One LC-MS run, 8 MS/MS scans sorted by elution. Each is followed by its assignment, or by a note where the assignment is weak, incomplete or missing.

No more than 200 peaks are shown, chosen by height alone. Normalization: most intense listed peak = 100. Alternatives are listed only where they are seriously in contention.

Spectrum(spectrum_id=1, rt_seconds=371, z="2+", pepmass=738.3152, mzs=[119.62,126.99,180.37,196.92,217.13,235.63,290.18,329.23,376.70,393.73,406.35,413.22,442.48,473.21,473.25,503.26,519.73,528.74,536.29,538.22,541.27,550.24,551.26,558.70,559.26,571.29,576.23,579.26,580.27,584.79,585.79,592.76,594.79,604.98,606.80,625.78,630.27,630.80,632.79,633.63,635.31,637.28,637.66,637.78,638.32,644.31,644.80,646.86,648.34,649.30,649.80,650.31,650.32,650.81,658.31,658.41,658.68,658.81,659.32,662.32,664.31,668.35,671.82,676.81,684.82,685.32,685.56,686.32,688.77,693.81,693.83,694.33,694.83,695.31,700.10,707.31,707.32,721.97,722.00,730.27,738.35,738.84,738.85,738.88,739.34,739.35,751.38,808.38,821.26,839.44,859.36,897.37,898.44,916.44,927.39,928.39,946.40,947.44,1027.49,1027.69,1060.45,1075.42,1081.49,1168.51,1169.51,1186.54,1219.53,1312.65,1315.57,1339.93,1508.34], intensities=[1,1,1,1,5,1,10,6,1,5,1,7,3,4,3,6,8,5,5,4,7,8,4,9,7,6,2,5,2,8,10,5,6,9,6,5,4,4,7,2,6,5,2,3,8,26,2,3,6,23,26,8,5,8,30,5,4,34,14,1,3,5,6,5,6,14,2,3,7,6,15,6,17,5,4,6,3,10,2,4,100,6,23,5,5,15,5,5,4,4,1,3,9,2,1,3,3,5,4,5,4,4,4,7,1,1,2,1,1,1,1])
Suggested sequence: LQSSDHTQDSSEAA
Assignment confidence: very strong
Elemental formula: C57H90N18O28; Monoisotopic mass: 1474.6172 Da; Share of listed intensity explained: 16%; Cleavages seen: 9 of 13; Observed mass: 1474.616 Da
Peak annotations:
y3 290.18
y6 579.26
y7 707.31
y8 808.38
y9++ 473.21
y10 1060.45
b3 329.23
b6 668.35
b8 897.37
b11 1186.54
b12 1315.57
b12++ 658.31
b13++ 693.83
y9-H2O 927.39
y9-NH3 928.39
b7-H2O 751.38
b10-H2O 1081.49
b11-H2O 1168.51
a5 503.26
y6 isotope 580.27

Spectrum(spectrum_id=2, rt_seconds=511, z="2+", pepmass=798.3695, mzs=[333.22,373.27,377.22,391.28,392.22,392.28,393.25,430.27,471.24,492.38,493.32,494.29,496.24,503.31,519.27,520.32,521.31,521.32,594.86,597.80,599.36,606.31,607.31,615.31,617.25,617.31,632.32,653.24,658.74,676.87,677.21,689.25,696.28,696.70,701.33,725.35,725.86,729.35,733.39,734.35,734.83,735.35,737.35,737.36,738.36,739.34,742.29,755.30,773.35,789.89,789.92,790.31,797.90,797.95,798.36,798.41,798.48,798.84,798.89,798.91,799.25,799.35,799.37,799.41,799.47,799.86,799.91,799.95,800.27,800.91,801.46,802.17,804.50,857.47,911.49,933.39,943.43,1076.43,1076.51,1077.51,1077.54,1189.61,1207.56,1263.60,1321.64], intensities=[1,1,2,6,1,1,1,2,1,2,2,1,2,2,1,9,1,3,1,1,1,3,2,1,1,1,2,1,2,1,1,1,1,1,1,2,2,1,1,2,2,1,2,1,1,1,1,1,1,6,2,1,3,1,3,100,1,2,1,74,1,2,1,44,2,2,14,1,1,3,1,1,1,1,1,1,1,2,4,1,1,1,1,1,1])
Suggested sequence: KYVEPGNAMSGEGEK
Assignment confidence: very strong
Elemental formula: C67H106N18O25S; Monoisotopic mass: 1594.7297 Da; Share of listed intensity explained: 12%; Cleavages seen: 8 of 14; Observed mass: 1594.724 Da
Peak annotations:
y3 333.22
y5 519.27
y6 606.31
y7 737.35
y11 1076.51
y14++ 734.35
b3 391.28
b4 520.32
b5 617.25
b12 1263.60
y8-H2O 790.31
b3-H2O 373.27
b4-NH3 503.31
b5-H2O 599.36
a4 492.38
b3 isotope 392.22
b4 isotope 521.31
y6 isotope 607.31

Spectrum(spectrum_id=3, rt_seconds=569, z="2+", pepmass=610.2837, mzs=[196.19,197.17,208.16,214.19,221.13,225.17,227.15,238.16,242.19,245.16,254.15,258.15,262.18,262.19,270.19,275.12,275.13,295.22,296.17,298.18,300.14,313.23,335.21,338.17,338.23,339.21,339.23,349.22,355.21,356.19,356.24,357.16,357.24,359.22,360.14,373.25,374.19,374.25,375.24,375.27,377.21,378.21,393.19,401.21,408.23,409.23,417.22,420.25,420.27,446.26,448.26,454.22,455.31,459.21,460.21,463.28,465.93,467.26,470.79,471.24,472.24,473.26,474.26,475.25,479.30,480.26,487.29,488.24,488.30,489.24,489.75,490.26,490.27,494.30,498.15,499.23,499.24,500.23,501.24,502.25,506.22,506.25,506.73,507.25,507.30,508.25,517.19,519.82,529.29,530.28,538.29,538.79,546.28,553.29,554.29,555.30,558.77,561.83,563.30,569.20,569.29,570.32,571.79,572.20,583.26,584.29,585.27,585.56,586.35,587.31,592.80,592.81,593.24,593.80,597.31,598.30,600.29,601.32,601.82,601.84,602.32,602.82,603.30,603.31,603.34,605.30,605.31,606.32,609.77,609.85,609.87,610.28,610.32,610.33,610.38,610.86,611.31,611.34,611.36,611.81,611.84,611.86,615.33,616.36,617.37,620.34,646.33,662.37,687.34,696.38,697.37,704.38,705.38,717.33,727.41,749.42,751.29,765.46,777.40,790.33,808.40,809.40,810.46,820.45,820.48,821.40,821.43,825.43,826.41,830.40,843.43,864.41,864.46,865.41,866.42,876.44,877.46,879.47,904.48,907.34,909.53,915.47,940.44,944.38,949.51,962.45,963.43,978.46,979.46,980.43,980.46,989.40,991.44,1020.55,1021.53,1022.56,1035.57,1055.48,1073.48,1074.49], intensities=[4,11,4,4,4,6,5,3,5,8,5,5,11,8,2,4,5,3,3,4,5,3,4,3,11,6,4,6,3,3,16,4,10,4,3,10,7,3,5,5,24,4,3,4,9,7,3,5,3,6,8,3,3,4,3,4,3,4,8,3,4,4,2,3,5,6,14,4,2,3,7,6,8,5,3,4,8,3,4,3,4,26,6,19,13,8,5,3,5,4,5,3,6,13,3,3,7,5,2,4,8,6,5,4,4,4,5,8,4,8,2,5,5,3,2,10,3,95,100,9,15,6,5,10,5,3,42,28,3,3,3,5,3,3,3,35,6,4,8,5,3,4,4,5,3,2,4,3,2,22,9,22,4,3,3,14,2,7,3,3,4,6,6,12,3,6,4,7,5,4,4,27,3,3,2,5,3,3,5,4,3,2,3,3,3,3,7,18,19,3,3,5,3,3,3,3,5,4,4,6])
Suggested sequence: QINC[+57.0215]VVEDDK
Assignment confidence: very strong
Elemental formula: C49H82N14O20S; Monoisotopic mass: 1218.5551 Da; Share of listed intensity explained: 28%; Cleavages seen: 7 of 9; Observed mass: 1218.553 Da
Peak annotations:
y2 262.18
y3 377.21
y4 506.25
y5 605.31
y6 704.38
y7 864.41
y8 978.46
b2 242.19
b3 356.24
b5 615.33
b7 843.43
b2-NH3 225.17
b3-H2O 338.23
b4-NH3 499.24
b5-H2O 597.31
b5-NH3 598.30
b6-H2O 696.38
b7-H2O 825.43
b8-H2O 940.44
b9-H2O 1055.48
a2 214.19
y5-H2O or a5 587.31
parent-H2O++ 601.32
b3 isotope 357.16
y3 isotope 378.21
b4-NH3 isotope 500.23
y6 isotope 705.38

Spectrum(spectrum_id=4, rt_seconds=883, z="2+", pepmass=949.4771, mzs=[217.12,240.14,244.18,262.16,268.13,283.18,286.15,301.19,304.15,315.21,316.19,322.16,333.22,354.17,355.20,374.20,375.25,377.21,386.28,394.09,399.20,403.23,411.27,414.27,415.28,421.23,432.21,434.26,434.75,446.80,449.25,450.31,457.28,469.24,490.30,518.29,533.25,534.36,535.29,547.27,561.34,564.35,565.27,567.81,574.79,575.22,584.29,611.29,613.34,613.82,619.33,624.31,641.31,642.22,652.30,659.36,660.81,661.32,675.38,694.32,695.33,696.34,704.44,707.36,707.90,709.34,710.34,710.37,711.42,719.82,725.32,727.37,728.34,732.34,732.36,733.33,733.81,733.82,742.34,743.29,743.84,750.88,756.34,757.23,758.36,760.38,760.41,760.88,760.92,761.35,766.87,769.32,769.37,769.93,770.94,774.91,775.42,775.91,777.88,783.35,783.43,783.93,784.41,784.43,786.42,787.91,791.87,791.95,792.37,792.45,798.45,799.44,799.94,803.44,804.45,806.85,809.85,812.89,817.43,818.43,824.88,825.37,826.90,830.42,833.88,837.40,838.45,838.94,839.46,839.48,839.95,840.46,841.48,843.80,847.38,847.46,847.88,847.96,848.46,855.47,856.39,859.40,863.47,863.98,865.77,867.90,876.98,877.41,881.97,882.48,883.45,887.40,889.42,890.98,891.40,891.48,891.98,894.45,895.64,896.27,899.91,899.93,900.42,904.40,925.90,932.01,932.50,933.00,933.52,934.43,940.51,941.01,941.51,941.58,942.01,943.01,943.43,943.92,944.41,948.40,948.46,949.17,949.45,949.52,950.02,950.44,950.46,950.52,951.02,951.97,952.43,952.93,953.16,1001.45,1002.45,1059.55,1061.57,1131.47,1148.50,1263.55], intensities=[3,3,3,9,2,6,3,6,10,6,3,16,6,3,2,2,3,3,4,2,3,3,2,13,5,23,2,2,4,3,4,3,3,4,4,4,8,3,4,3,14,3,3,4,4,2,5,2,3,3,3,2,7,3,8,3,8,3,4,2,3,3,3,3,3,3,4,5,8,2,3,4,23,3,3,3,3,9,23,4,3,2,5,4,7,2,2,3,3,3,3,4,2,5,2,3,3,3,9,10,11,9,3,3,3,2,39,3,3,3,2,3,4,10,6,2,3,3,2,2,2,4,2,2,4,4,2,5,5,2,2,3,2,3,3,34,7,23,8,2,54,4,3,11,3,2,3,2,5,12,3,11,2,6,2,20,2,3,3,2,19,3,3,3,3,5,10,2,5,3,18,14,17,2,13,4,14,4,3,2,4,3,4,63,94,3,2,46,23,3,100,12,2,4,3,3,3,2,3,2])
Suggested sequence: ATQLFNQQQQHQLQSV
Assignment confidence: very strong
Elemental formula: C81H128N26O27; Monoisotopic mass: 1896.9442 Da; Share of listed intensity explained: 10%; Cleavages seen: 9 of 15; Observed mass: 1896.940 Da
Peak annotations:
y3 333.22
y6 711.42
y7 839.46
b3 301.19
b4 414.27
b5 561.34
b6 675.38
b7 803.44
b9 1059.55
b13++ 783.43
b14++ 847.46
b3-H2O 283.18
b7-NH3 786.42
parent-H2O++ 940.51
b7 isotope 804.45

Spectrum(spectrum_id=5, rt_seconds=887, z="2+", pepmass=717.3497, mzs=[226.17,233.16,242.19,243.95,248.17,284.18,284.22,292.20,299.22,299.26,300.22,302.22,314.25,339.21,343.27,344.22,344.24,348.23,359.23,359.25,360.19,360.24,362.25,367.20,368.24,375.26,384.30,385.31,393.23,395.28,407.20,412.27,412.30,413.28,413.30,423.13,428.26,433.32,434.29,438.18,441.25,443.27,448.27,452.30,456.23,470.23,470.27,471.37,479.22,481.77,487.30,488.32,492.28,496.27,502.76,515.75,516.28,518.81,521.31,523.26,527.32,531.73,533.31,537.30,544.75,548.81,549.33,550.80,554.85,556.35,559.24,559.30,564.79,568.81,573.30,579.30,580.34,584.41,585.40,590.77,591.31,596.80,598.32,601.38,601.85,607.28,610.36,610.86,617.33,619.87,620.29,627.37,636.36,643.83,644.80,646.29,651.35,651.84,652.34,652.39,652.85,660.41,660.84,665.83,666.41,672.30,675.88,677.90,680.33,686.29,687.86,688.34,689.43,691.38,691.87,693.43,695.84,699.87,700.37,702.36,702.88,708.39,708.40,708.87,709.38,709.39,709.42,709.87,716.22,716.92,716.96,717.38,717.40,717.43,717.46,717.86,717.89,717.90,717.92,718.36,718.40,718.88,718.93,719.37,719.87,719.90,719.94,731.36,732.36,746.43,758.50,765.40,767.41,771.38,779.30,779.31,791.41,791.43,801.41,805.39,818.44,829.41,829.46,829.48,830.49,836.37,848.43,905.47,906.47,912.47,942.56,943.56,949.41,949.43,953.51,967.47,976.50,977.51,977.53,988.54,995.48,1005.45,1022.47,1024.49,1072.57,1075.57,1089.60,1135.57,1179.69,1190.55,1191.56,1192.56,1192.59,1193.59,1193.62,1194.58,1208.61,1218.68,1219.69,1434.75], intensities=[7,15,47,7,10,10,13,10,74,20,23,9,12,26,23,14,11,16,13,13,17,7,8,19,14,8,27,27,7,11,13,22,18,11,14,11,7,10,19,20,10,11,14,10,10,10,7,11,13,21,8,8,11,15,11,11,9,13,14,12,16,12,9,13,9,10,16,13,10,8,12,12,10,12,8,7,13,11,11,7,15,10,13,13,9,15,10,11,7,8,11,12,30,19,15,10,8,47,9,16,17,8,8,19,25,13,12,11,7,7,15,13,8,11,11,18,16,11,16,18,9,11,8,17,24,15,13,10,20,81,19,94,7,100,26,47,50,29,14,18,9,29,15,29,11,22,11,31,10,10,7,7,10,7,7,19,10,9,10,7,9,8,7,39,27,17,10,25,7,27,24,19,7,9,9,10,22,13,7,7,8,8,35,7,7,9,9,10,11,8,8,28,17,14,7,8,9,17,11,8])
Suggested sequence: no confident match
Observed mass: 1432.685 Da

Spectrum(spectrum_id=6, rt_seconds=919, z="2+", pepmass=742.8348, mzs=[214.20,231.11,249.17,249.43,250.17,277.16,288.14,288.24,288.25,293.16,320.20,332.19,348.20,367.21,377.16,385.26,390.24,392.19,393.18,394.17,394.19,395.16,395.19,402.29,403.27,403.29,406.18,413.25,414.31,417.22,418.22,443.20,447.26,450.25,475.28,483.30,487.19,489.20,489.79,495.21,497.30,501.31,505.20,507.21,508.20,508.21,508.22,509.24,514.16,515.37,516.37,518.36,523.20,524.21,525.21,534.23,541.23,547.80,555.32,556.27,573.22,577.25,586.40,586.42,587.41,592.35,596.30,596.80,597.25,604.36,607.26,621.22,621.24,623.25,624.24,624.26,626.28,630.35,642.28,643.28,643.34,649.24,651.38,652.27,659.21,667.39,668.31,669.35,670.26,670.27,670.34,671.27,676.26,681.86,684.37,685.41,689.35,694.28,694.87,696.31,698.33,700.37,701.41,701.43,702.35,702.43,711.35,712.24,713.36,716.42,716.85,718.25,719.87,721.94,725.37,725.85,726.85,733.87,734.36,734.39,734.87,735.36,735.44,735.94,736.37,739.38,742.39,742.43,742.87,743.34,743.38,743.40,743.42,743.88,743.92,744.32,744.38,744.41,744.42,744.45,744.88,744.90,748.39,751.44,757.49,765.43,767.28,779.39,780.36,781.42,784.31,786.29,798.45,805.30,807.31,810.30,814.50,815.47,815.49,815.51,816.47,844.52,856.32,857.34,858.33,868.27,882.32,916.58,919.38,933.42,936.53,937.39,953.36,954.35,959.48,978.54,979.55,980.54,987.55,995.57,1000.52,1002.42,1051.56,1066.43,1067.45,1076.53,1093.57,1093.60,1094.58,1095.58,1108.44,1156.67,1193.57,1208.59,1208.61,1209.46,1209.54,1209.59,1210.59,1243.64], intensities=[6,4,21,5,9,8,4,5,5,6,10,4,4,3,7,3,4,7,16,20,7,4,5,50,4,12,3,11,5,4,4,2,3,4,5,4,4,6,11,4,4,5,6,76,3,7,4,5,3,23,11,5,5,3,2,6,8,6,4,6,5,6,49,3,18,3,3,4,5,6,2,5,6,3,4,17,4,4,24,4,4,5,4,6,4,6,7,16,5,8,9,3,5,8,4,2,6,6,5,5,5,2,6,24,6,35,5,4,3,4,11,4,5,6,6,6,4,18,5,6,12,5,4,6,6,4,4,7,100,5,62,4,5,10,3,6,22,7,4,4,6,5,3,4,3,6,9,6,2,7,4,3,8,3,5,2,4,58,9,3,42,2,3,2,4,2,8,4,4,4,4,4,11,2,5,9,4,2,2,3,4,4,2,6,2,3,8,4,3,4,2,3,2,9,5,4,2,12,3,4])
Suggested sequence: FEDDYNDAINIR
Assignment confidence: very strong
Elemental formula: C64H93N17O24; Monoisotopic mass: 1483.6579 Da; Share of listed intensity explained: 31%; Cleavages seen: 10 of 11; Observed mass: 1483.655 Da
Peak annotations:
y2 288.24
y3 402.29
y4 515.37
y5 586.40
y6 701.43
y7 815.47
y8 978.54
y8++ 489.79
y9 1093.57
y10 1208.59
y11++ 669.35
b2 277.16
b3 392.19
b4 507.21
b5 670.27
b6 784.31
y7-NH3 798.45
b4-H2O 489.20
b5-H2O 652.27
b6-NH3 767.28
b7-NH3 882.32
b8-NH3 953.36
b9-NH3 1066.43
a2 249.17
a5 642.28
parent-H2O++ 733.87
y3 isotope 403.27
b4 isotope 508.20
y6 isotope 702.35
b8-NH3 isotope 954.35
y8 isotope 979.55
b9-NH3 isotope 1067.45

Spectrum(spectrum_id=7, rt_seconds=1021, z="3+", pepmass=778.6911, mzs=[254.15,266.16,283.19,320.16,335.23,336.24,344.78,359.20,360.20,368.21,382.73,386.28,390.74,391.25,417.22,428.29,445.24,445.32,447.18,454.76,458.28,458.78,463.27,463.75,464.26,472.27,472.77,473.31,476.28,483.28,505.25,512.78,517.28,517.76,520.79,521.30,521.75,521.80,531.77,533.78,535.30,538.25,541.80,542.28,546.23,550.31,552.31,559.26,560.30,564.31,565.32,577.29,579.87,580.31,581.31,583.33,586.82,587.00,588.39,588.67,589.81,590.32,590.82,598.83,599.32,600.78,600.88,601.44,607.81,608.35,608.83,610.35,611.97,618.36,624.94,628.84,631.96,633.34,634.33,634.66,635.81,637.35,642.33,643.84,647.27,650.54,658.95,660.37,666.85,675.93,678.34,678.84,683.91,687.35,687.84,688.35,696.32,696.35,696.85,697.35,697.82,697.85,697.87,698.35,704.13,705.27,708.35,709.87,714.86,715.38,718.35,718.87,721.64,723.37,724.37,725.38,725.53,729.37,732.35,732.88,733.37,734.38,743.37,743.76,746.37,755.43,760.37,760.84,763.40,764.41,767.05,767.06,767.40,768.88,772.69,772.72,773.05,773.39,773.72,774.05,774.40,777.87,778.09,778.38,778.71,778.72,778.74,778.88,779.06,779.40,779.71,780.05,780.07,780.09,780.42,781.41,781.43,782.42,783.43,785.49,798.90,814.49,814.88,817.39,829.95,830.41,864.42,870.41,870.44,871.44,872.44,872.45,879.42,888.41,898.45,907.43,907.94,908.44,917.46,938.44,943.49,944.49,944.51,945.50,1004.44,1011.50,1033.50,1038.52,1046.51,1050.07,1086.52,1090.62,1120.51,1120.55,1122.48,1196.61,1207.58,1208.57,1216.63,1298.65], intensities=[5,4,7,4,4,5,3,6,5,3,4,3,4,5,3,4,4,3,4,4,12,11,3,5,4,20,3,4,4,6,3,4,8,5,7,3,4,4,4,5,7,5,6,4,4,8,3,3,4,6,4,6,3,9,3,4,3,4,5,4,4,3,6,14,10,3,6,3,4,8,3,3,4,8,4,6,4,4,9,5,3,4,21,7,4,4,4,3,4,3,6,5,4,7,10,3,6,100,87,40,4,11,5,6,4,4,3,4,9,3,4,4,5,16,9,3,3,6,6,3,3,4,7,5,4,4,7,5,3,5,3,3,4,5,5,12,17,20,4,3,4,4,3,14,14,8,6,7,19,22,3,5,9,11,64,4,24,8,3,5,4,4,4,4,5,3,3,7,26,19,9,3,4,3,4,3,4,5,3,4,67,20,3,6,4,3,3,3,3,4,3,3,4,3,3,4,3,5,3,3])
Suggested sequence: SLK[+57.0215]SSGYYPSSSYFDSWSTK
Assignment confidence: very weak
Observed mass: 2333.051 Da
Peak annotations:
y3 335.23
y4 521.30
y5 608.35
y6 723.37
y7 870.44
y8 1033.50
y8++ 517.28
y9 1120.51
y10 1207.58
y12++ 696.35
b3 386.28
b5 560.30
b8 943.49
b8++ 472.27
b11-H2O++ 598.83
b12-H2O++ 642.33
parent-H2O+++ 773.05
y6 isotope 724.37
y7 isotope 871.44
b8 isotope 944.49

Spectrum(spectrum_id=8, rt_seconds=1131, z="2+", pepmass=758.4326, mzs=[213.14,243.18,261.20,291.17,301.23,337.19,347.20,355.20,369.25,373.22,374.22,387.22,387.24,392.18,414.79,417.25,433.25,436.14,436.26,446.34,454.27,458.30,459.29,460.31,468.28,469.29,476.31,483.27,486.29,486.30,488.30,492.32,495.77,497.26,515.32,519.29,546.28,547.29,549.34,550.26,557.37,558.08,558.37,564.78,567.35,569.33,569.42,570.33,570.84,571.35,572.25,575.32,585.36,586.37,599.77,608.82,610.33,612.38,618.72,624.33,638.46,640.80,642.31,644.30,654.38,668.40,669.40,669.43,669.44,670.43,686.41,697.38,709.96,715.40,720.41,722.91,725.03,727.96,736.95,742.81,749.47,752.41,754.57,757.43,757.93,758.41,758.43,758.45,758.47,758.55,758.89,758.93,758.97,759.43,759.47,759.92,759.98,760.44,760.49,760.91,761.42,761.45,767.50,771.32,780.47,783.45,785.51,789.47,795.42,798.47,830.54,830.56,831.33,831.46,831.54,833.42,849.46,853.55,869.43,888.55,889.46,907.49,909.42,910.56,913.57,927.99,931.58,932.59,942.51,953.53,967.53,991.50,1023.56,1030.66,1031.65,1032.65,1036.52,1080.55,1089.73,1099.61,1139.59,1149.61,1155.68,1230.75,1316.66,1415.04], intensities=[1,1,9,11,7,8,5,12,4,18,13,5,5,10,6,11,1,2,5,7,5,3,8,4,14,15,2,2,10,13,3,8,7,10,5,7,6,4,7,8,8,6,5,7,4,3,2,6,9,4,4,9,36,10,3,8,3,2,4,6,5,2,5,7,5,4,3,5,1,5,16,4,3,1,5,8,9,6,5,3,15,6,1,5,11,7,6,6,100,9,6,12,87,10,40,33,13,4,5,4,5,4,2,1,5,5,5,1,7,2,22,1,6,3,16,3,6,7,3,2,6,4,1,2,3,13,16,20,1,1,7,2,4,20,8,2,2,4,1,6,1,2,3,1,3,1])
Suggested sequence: PTSSIVTPLSSSLVK
Assignment confidence: very strong
Elemental formula: C67H118N16O23; Monoisotopic mass: 1514.8556 Da; Share of listed intensity explained: 21%; Cleavages seen: 8 of 14; Observed mass: 1514.851 Da
Peak annotations:
y4 446.34
y8 830.54
y9 931.58
y10 1030.66
y12 1230.75
y14++ 709.96
b4 373.22
b5 486.30
b6 585.36
b7 686.41
b8 783.45
y5-H2O 515.32
y7-H2O 715.40
y9-H2O 913.57
b4-H2O 355.20
b5-H2O 468.28
b6-H2O 567.35
b7-H2O 668.40
b12-H2O 1139.59
a5 458.30
a6 557.37
parent-H2O++ 749.47
b6 isotope 586.37
y10 isotope 1031.65

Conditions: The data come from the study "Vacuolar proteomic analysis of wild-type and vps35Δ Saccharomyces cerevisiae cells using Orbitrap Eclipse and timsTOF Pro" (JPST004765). Sampled organism(s): Saccharomyces cerevisiae. Label-free proteomics of vacuoles isolated from wild-type and vps35Δ (retromer-deficient) Saccharomyces cerevisiae BY4741 cells harvested at stationary phase. The aim is to identify retromer cargoes that accumulate on vacuoles when retromer fails and that promote vacuolar membrane curvature linked to lipid droplet degradation. Digestion was done with trypsin. MS2 resolution: low (0.5 m/z tolerance).